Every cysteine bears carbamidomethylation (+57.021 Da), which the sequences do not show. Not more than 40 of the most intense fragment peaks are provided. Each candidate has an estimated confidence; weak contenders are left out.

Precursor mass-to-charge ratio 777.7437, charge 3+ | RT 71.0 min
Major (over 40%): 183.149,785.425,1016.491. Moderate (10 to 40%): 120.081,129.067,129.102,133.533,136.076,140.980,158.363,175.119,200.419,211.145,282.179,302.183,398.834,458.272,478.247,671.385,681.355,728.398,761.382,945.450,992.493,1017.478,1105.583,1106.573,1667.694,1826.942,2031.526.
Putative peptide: TLLEHSPDVLPIACGGGGVPVSR
Confidence: 90%
Competing matches: none
Formula: C101H167N29O32S | Monoisotopic mass: 2330.2053 Da | Precursor error: +1.7 ppm | Intensity explained: 62% | From protein: Carbamate kinase (PHATRDRAFT_24238, B7GEM7) | Species: Phaeodactylum tricornutum | Measured neutral mass: 2330.209 Da | Order not fixed by the main ion series: T1-S6, P7-V9, P11-I12, G17-V19, P20-S22
Assigned peaks: 175.119 = y1, 183.149 = internal-LP-CO, 211.145 = internal-LP, 282.179 = internal-PIA, 458.272 = y4, 671.385 = y7, 681.355 = b6, 728.398 = y8, 785.425 = y9, 945.450 = y10, 992.493 = b9, 1016.491 = y11, 1105.583 = b10, 1106.573 = y22-H2O²⁺

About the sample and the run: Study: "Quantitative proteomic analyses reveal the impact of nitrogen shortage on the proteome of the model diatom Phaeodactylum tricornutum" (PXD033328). Species of origin: Phaeodactylum tricornutum. Proteolysis: trypsin. Instrument used: Q Exactive HF. Fragmentation used: HCD.